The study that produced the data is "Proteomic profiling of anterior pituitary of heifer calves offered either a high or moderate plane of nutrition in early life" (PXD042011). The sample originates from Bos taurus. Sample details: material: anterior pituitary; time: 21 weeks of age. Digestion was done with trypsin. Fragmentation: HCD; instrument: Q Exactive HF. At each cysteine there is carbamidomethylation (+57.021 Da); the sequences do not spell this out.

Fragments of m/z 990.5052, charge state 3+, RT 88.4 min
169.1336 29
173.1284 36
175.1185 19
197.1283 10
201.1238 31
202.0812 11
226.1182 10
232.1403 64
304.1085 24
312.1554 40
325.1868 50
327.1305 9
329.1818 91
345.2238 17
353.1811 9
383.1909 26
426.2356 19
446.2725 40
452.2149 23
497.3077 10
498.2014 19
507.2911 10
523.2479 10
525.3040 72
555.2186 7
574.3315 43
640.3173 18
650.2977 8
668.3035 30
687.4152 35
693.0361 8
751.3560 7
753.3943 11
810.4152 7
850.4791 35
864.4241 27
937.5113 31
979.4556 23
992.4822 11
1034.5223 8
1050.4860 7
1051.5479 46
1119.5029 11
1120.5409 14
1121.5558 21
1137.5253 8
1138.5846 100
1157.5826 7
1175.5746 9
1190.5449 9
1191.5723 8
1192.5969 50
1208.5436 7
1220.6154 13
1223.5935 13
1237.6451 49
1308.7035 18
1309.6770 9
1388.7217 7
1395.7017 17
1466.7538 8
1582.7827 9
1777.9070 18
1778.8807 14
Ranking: {"TVQPVPMGPDGLPVDASAVSNSYIQTLGR": "99%"}
Precursor error: -0.9 ppm
Share of listed intensity explained: 77%
Backbone bonds with an ion: 21 of 28
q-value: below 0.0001
Protein: Catenin delta 1 (CTNND1, A0ABI0NUK1)
Organism: Bos taurus
Neutral mass: 2968.494 Da
Residues whose order the peaks leave open: T1-V2, P6-M7, P9-L12, P13-V14, A16-S17
Assigned peaks: 175.1185 y1 | 232.1403 y2 | 345.2238 y3 | 446.2725 y4 | 574.3315 y5 | 687.4152 y6 | 850.4791 y7 | 937.5113 y8 | 1051.5479 y9 | 1138.5846 y10 | 1237.6451 y11 | 1308.7035 y12 | 1466.7538 y14 | 1777.9070 y17 | 201.1238 b2 | 329.1818 b3 | 426.2356 b4 | 525.3040 b5 | 753.3943 b7 | 810.4152 b8 | 1192.5969 b12 | 1388.7217 b14 | 1034.5223 y9-NH3 | 1121.5558 y10-NH3 | 1220.6154 y11-NH3 | 312.1554 b3-NH3 | 507.2911 b5-H2O | 1175.5746 b12-NH3 | 173.1284 a2 | 497.3077 a5 | 169.1336 internal-PV-CO | 197.1283 internal-PV | 202.0812 internal-SN | 226.1182 internal-QP | 325.1868 internal-VQP | 327.1305 internal-GPDG | 383.1909 internal-PDGL | 498.2014 internal-PMGPD | 555.2186 internal-PMGPDG